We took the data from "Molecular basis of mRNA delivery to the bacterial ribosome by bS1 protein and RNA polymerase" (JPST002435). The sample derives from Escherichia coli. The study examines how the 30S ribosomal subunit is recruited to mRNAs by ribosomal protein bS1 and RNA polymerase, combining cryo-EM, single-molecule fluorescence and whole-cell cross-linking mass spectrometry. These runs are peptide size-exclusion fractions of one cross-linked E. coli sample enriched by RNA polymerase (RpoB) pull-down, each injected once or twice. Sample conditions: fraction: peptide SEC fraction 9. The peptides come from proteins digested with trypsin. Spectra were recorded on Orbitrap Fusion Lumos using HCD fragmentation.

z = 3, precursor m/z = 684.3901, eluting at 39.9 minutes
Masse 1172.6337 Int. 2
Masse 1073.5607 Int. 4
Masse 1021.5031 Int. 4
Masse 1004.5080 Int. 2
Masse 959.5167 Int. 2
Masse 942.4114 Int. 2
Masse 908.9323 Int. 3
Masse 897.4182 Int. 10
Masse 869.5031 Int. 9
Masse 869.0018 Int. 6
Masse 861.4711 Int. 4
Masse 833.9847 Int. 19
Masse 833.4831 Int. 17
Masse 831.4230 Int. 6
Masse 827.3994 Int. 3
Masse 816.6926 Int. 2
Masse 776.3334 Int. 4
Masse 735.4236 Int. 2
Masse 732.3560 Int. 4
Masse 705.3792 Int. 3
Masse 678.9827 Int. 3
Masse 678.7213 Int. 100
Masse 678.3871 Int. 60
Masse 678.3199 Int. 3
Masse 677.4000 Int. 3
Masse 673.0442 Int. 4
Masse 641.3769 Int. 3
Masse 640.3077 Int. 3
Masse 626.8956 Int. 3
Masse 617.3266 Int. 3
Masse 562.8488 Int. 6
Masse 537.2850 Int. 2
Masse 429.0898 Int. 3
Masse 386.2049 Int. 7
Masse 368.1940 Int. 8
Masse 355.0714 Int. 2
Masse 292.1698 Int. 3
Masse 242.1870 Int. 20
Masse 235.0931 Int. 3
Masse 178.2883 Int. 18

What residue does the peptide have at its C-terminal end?
K (lysine).

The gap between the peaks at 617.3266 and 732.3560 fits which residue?
With a residue mass of 115.0269, aspartate (D) matches the gap of 115.0294.

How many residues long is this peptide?
Residue count: 19.

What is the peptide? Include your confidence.
EGKAPVILAVNKVDNVQEK 0.99

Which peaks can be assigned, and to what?
y5 (617.3266); y6 (732.3560); y7 (831.4230); y8 (959.5167); y9 (1073.5607); y9++ (537.2850); y10 (1172.6337); y13++ (735.4236); y15++ (833.4831); y16++ (869.0018); y18+++ (641.3769); b4 (386.2049); b4-H2O (368.1940); b7-H2O (677.4000); precursor-H2O+++ (678.3871); precursor-NH3+++ (678.7213); y15++ 13C (833.9847); y16++ 13C (869.5031)